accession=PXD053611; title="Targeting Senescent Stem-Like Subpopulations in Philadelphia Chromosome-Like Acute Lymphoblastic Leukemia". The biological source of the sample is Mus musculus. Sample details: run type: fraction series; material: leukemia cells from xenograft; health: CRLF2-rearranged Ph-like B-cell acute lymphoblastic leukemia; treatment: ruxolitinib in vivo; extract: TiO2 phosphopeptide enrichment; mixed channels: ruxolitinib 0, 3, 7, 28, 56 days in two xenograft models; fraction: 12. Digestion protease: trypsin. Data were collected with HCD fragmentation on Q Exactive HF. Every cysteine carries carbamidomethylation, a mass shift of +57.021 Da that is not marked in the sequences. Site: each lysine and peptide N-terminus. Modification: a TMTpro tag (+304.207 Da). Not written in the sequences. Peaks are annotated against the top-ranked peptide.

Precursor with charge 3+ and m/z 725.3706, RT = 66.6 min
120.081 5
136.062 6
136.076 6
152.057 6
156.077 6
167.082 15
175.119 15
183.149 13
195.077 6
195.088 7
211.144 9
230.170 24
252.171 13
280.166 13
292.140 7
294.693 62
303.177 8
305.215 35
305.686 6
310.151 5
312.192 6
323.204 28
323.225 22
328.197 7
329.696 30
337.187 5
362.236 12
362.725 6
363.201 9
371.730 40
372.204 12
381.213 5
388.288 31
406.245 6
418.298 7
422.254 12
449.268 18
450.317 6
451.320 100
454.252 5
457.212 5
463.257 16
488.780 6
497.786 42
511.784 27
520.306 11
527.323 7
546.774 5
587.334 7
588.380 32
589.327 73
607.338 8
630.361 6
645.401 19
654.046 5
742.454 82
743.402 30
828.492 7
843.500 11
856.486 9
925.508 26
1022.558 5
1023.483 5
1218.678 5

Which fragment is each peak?
451.320: y1 +K | 588.380: y2 +H | 294.693: y2(2+) | 645.401: y3 +G | 323.204: y3(2+) | 742.454: y4 +P | 371.730: y4(2+) | 843.500: y5 +T | 422.254: y5(2+) | 527.323: y7(2+) +PL | 362.236: b1 +G | 449.268: b2 +S | 520.306: b3 +A | 589.327: b4-H3PO4 | 743.402: b6-H3PO4 | 856.486: b7-H3PO4 | 1023.483: b8-H3PO4 | 183.149: internal PL-CO | 195.088: internal GH | 211.144: internal PL | 292.140: internal PGH | 312.192: internal PLT | 305.215: cleaved tag

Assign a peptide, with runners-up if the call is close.
GSAS(ph)PGLS(ph)PLTPGHK
Estimated confidence: 0.99

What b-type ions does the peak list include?
b1, b2 and b3.

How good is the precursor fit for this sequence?
The m/z calculates to 725.3683, so the error is +3.2 ppm.